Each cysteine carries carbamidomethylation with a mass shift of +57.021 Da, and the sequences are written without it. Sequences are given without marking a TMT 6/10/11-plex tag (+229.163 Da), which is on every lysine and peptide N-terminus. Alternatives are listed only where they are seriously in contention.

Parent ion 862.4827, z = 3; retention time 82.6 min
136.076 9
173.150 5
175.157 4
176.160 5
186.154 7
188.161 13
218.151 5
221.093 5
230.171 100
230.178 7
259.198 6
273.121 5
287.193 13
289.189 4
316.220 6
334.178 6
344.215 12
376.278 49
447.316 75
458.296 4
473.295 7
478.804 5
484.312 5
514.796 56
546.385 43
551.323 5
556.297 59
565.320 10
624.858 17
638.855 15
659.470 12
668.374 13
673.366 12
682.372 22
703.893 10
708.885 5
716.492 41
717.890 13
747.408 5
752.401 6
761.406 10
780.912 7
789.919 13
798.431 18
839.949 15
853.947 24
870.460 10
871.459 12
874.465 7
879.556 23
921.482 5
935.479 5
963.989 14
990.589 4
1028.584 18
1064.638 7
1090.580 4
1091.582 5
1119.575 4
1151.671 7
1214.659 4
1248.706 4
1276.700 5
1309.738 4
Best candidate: GGPDKDTFSASGQYGLVAK
Match probability: 0.99
Modifications: only the fixed ones
Cleavages seen: 16 of 18
Species: Desulfitobacterium hafniense
Stretches of unproven order: P3-D4, K5-D6
Peak labels:
230.171,tag ion
447.316,y2
556.297,b4
514.796,b6^2
376.278,y1
546.385,y3
716.492,y5
853.947,b13^2
879.556,y6
682.372,b9^2
1028.584,b6
638.855,b8^2
963.989,b15^2
287.193,b1
789.919,b12^2
717.890,b10^2
659.470,y4
344.215,b2
673.366,b9-18^2
761.406,b11^2
565.320,b7^2
136.076,imm(Y)
1151.671,y9
1064.638,y8
473.295,internal DK
780.912,b12-18^2
752.401,b11-18^2
259.198,a1
316.220,a2
334.178,internal YGL
935.479,b14^2
1276.700,b8
273.121,internal SGQ
221.093,internal YG
708.885,b10-18^2
1309.738,y11
1248.706,a8
990.589,y7-17

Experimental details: The sample comes from Desulfitobacterium hafniense DCB-2. The sample: strain: DCB-2; material: cells; extract: OFF-Gel peptide fraction; fraction: 07. Enzyme used for proteolysis: trypsin. The instrument in this experiment was Orbitrap Fusion Lumos; ions were fragmented by HCD.